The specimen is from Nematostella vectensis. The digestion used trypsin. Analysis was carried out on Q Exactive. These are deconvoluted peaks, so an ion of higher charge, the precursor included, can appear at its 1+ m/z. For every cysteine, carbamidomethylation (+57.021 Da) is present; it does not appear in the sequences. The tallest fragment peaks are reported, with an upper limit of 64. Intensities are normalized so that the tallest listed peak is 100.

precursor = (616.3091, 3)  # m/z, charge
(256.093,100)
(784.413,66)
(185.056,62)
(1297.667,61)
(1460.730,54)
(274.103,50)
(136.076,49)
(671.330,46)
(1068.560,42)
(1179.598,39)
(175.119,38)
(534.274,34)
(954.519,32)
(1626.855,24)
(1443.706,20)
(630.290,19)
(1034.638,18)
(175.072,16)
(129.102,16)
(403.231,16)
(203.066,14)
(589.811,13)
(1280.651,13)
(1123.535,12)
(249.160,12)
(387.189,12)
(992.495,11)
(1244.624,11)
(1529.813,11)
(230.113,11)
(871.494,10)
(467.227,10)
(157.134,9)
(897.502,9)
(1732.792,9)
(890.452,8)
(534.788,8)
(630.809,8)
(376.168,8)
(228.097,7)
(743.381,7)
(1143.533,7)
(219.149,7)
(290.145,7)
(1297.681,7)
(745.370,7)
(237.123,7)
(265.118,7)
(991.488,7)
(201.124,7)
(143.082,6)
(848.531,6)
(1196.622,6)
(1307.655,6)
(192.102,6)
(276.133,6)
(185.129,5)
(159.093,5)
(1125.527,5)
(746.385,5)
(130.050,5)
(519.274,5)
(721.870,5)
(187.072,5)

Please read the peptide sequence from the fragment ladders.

The precursor ion (m/z 616.3091, charge 3+) has a neutral mass of 1845.905 Da.

From a start of water plus a proton (19.018), the y ions read from the C-terminal end:
y1 175.119: +156.101 = R
y2 290.145: +115.026 = D
y3 403.231: +113.086 = L/I
y4 534.274: +131.043 = M
y5 671.330: +137.056 = H
y6 784.413: +113.083 = L/I
y7 897.502: +113.089 = L/I
y8 954.519: +57.017 = G
y9 1068.560: +114.041 = N
y10 1196.622: +128.062 = Q
y11 1297.667: +101.045 = T
y12 1460.730: +163.063 = Y
Delta (MH+ - last y): 386.18 = an unassigned stretch

b series from the N-terminal end, starting value H+ (1.007):
b2 203.066: +202.059 = maybe A + M, or D + S; order not shown
b3 274.103: +71.037 = A
b4 387.189: +113.086 = L/I

Result: [202.059 Da]ALYTQNGLLHMLDR, incomplete where a mass is shown. Each L may be isoleucine.

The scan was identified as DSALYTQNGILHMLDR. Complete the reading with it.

202.059 Da is DS, whose residues add up to 202.059.
Total: 1845.904 Da calculated, 1845.905 Da from the precursor.

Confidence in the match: very high
Peak assignments:
136.076	Y immonium
157.134	internal AL-CO
175.072	a2
175.119	y1
185.056	b2-H2O
185.129	internal AL
203.066	b2
230.113	internal TQ
237.123	internal YT-CO
256.093	b3-H2O
265.118	internal YT
274.103	b3
290.145	y2
387.189	b4
403.231	y3
534.274	y4
534.788	y9++
589.811	y10-H2O++
671.330	y5
721.870	y12-H2O++
784.413	y6
897.502	y7
954.519	y8
1068.560	y9
1179.598	y10-NH3
1196.622	y10
1280.651	y11-NH3
1297.667	y11
1443.706	y12-NH3
1460.730	y12
1626.855	y14-H2O